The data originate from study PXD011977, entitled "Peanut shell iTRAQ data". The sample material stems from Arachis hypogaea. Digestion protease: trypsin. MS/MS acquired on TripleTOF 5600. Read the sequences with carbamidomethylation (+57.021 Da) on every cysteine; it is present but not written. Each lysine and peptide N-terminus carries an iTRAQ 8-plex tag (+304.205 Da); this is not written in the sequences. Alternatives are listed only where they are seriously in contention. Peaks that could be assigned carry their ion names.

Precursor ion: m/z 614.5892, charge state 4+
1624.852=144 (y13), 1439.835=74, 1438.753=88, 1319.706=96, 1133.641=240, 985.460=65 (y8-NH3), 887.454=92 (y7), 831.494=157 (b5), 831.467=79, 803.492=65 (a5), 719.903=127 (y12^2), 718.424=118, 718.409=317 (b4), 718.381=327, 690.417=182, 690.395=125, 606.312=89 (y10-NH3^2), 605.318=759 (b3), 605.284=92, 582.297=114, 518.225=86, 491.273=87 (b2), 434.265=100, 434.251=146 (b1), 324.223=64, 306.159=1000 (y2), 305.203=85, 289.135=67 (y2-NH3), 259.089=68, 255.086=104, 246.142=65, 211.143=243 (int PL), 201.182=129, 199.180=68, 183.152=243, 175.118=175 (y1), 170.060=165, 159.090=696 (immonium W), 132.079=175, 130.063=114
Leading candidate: EGNLIWPLLLDNVRPDMR
Probability: 0.99
Mass error: -3.4 ppm
Intensity explained: 59%
Bond coverage: 9 of 17
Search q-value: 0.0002
Observed mass: 2454.328 Da
Order not shown by the fragments: P7-D11, N12-D16